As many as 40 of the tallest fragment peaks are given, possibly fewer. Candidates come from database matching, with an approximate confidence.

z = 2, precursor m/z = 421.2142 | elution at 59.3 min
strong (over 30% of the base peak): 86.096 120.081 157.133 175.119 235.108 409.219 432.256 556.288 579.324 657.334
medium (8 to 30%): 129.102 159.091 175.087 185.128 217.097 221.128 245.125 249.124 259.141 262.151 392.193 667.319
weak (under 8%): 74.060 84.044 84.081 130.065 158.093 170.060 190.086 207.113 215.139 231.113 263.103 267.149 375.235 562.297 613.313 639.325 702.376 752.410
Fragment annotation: 175.119 y1, 375.235 y3, 432.256 y4, 579.324 y5, 263.103 b2, 158.093 y1-NH3, 259.141 y2-NH3, 562.297 y5-NH3, 235.108 a2, 74.060 T immonium, 120.081 F immonium
Potential peptides:
1) DFFGVTR (high, 95%)
Molecular formula: C39H56N10O11
Error: +1.0 ppm
Intensity explained: 39%
Backbone bonds with an ion: 4 of 6
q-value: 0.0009
Measured neutral mass: 840.414 Da

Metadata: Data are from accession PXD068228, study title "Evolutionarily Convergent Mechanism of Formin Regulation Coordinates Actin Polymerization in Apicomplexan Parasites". Organism: Toxoplasma gondii ME49. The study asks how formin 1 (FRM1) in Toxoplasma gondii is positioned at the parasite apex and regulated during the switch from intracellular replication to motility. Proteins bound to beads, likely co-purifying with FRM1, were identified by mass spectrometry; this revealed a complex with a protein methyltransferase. Conditions of this sample: strain: ME49; extract: in-gel tryptic digest. Proteolysis: trypsin. Data were collected on Orbitrap Eclipse.